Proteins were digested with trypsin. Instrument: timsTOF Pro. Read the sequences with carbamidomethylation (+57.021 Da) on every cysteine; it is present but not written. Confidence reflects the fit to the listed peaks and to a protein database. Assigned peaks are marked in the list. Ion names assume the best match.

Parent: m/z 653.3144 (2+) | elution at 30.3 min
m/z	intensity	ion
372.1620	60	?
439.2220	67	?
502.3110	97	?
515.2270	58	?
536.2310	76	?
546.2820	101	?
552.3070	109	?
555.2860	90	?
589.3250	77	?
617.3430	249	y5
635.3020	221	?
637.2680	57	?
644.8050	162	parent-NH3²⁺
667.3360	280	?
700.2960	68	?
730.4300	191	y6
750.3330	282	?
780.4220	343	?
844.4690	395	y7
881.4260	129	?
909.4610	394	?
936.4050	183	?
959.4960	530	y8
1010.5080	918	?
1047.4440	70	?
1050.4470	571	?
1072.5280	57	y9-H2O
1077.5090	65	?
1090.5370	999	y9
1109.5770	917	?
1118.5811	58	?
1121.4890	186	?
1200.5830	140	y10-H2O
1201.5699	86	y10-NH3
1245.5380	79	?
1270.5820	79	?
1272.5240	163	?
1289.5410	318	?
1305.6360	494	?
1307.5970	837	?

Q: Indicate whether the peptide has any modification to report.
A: No modifications to list.

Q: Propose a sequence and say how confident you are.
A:
* SQMDNLDEIIK (99%)

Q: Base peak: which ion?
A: The peak at m/z 1090.5370 is y9: the last 9 residues (MDNLDEIIK), charge 1+.

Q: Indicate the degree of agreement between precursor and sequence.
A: The expected m/z is 653.3214, making the error -10.7 ppm.